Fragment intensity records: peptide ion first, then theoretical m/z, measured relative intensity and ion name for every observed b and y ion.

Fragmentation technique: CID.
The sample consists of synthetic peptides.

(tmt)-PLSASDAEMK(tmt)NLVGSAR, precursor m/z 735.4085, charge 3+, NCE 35
390.210:38 [y4]
440.307:57 [b2]
489.278:38 [y5]
527.339:57 [b3]
537.335:38 [y8^2]
598.376:57 [b4]
602.362:189 [y6]
667.377:57 [y10^2]
685.408:113 [b5]
702.895:999 [y11^2]
716.405:132 [y7]
744.910:38 [b10^2]
760.409:38 [y12^2]
800.435:339 [b6]
801.932:226 [b11^2]
803.925:57 [y13^2]
839.443:94 [y14^2]
858.474:151 [b12^2]
871.472:38 [b7]
882.959:189 [y15^2]
908.008:113 [b13^2]
936.519:57 [b14^2]
939.501:57 [y16^2]
980.035:94 [b15^2]
1000.515:94 [b8]
1015.553:245 [b16^2]

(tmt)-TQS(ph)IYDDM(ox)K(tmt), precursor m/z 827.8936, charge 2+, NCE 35
331.218:120 [b1]
376.276:260 [y1]
377.186:90 [y4^2]
458.718:30 [y5^2]
459.276:939 [b2]
515.260:20 [y6^2]
523.311:999 [y2]
626.275:30 [b3]
638.338:869 [y3]
662.788:30 [y8^2]
739.359:100 [b4]
753.365:290 [y4]
902.422:160 [b5]
916.428:579 [y5]
1017.449:569 [b6]
1029.512:559 [y6]
1132.476:809 [b7]
1196.511:110 [y7]
1279.511:50 [b8]

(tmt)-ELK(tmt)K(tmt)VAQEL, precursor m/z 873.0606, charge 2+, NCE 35
359.213:70 [b1]
472.297:40 [b2]
593.910:290 [b4^2]
637.416:40 [y7^2]
643.444:450 [b5^2]
678.963:609 [b6^2]
693.958:370 [y8^2]
742.992:999 [b7^2]
807.513:969 [b8^2]
829.555:120 [b3]
916.567:120 [y6]
1186.813:30 [b4]
1273.824:60 [y7]
1285.881:30 [b5]
1356.918:40 [b6]
1386.908:70 [y8]

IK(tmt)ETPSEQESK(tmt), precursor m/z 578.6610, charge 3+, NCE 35
232.158:22 [y2^2]
300.700:22 [b3^2]
351.223:200 [b4^2]
360.708:44 [y4^2]
376.276:311 [y1]
399.750:44 [b5^2]
443.266:44 [b6^2]
463.308:799 [y2]
471.349:133 [b2]
507.787:311 [b7^2]
517.272:999 [y7^2]
567.796:133 [y8^2]
571.816:355 [b8^2]
592.350:422 [y3]
600.392:89 [b3]
632.317:67 [y9^2]
636.338:666 [b9^2]
679.854:178 [b10^2]
701.440:710 [b4]
720.409:289 [y4]
849.452:44 [y5]
885.524:67 [b6]
1014.567:111 [b7]
1033.536:89 [y7]

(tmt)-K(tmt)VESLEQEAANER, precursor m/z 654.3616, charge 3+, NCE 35
280.643:100 [y5^2]
294.218:120 [b1^2]
304.162:30 [y2]
343.752:80 [b2^2]
345.164:20 [y6^2]
408.273:470 [b3^2]
409.194:180 [y7^2]
418.204:50 [y3]
451.789:420 [b4^2]
473.715:30 [y8^2]
489.242:110 [y4]
508.331:370 [b5^2]
530.257:30 [y9^2]
560.279:529 [y5]
572.853:999 [b6^2]
573.773:210 [y10^2]
587.428:80 [b1]
636.882:599 [b7^2]
638.294:340 [y11^2]
686.497:40 [b2]
687.828:160 [y12^2]
689.321:240 [y6]
701.403:939 [b8^2]
736.922:669 [b9^2]
772.440:280 [b10^2]
815.539:180 [b3]
817.380:350 [y7]
829.462:240 [b11^2]
893.983:549 [b12^2]
902.571:759 [b4]
946.422:180 [y8]
1015.655:50 [b5]
1059.506:90 [y9]
1144.698:80 [b6]
1146.539:180 [y10]
1272.756:10 [b7]
1275.581:60 [y11]
1374.650:50 [y12]

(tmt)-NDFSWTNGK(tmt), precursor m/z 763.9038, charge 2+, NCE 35
344.213:143 [b1]
376.276:178 [y1]
433.297:214 [y2]
459.240:999 [b2]
547.340:250 [y3]
606.308:321 [b3]
648.388:357 [y4]
693.341:357 [b4]
834.467:321 [y5]
879.420:143 [b5]
921.499:357 [y6]
980.468:143 [b6]
1068.568:963 [y7]
1094.510:143 [b7]
1151.532:107 [b8]
1183.594:107 [y8]

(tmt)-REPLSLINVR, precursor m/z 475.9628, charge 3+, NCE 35
175.119:160 [y1]
193.639:200 [b1^2]
251.161:10 [y4^2]
258.161:400 [b2^2]
274.187:50 [y2]
306.687:60 [b3^2]
307.703:10 [y5^2]
363.229:150 [b4^2]
386.271:60 [b1]
388.230:250 [y3]
406.745:180 [b5^2]
407.761:30 [y7^2]
456.287:80 [y8^2]
463.287:370 [b6^2]
501.314:430 [y4]
515.314:40 [b2]
519.829:240 [b7^2]
520.809:170 [y9^2]
576.851:999 [b8^2]
612.367:140 [b3]
614.398:240 [y5]
626.385:460 [b9^2]
701.430:490 [y6]
725.451:20 [b4]
812.483:10 [b5]
814.515:30 [y7]
911.567:360 [y8]
925.567:40 [b6]
1038.651:20 [b7]
1040.610:10 [y9]
1152.694:30 [b8]

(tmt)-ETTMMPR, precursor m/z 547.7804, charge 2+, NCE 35
175.119:263 [y1]
272.172:147 [y2]
359.213:284 [b1]
368.678:32 [y6^2]
403.212:137 [y3]
460.260:263 [b2]
561.308:168 [b3]
635.300:147 [y5]
692.349:704 [b4]
736.348:400 [y6]
823.389:999 [b5]
920.442:263 [b6]